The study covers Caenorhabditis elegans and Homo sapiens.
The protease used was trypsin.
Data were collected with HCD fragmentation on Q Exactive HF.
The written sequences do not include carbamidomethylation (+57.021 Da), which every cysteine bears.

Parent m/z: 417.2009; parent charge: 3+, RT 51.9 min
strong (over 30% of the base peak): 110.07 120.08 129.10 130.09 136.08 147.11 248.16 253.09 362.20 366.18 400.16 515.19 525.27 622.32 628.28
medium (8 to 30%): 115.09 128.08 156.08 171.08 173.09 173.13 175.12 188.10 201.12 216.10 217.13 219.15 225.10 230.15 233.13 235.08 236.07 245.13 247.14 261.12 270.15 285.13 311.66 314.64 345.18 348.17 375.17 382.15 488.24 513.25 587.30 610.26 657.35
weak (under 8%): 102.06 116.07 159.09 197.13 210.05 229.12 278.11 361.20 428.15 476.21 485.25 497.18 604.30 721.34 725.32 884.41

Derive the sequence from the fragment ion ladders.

The precursor's neutral mass is 1248.581 Da, given m/z 417.2009 and charge 3+.

The y ladder begins at 19.018 (water plus a proton) and is read from the C-terminus:
y1 147.11: +128.09 = K
y2 248.16: +101.05 = T
y3 362.20: +114.04 = N
y4 525.27: +163.07 = Y
y5 622.32: +97.05 = P
y7 884.41: +262.09 = tentatively D + F, or M + M, order unknown
Mass difference, last y ion to MH+: 365.18 = an unassigned stretch

The b ions, taken from the N-terminus, build up from a proton (1.007):
b2 229.12: +228.11 = tentatively D + L/I, or E + V, or M + P, order unknown
b3 366.18: +137.06 = H
b4 513.25: +147.07 = F
b5 628.28: +115.03 = D
b6 725.32: +97.04 = P

The steps fix (228.11 Da)HFDPYNTK, where a mass stands for residues that they leave open.

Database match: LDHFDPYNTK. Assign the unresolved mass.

LD accounts for the 228.11 gap (calc. 228.111).
The peptide's calculated mass is 1248.578 Da.

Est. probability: 0.99
Annotation: imm H 110.07 | y2-NH3²⁺ 116.07 | imm F 120.08 | y1-H2O 129.10 | y1-NH3 130.09 | imm Y 136.08 | y1 147.11 | y3-NH3²⁺ 173.09 | int(NT-CO) 188.10 | a2 201.12 | int(NT) 216.10 | int(DH-CO) 225.10 | b2 229.12 | y2-H2O 230.15 | int(PY-CO) 233.13 | y2 248.16 | int(DH) 253.09 | int(PY) 261.12 | int(YN) 278.11 | int(HF) 285.13 | y5²⁺ 311.66 | b5²⁺ 314.64 | y3-NH3 345.18 | b3-H2O 348.17 | y3 362.20 | b3 366.18 | int(PYN) 375.17 | int(DHF) 400.16 | int(PYNT) 476.21 | a4 485.25 | b4 513.25 | int(DHFD) 515.19 | y4 525.27 | y5-H2O 604.30 | b5-H2O 610.26 | y5 622.32 | b5 628.28 | b6 725.32 | y7 884.41